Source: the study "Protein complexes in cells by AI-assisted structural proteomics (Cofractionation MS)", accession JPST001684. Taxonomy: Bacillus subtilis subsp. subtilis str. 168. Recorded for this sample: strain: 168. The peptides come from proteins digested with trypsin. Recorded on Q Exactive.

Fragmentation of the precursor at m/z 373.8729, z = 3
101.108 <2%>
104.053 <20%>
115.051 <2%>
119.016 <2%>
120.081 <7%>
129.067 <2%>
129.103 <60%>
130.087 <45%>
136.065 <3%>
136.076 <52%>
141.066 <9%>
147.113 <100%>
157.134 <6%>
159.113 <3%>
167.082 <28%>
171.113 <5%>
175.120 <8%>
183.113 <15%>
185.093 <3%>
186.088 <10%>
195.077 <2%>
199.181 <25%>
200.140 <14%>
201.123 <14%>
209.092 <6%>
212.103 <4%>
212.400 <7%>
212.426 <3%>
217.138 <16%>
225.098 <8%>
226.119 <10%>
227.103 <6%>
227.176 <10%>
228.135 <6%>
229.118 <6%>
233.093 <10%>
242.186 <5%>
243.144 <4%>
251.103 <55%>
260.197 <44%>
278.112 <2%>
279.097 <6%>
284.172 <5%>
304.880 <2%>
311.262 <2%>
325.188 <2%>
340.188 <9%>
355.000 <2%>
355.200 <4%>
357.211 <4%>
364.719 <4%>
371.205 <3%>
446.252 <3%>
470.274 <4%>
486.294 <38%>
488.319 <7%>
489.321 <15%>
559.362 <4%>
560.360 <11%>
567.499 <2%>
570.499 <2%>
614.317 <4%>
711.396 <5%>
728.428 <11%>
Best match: LDYNKPELK
P(correct): 99%
Other candidates: none
Theoretical neutral mass: 1118.5972 Da; Error: -0.3 ppm; Intensity explained: 60%; Bonds covered: 5 of 8; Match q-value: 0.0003; Protein's organism: Bacillus subtilis; Measured neutral mass: 1118.597 Da; Order taken from the database: L1-D2, N4-K5, P6-E7
Explained peaks:
y1	147.11
y1-18	129.10
internal-DY-28	251.10
imm(Y)	136.08
y1-17	130.09
y2	260.20
y4	486.29
a2	201.12
y6	728.43
internal-PEL	340.19
internal-PE	227.10
internal-PE-18	209.09
internal-DY	279.10
b2	229.12
y2-18	242.19
internal-NK	243.14
internal-KPE	355.20
y6^2	364.72
y7^2	446.25
internal-YN	278.11
imm(K)	101.11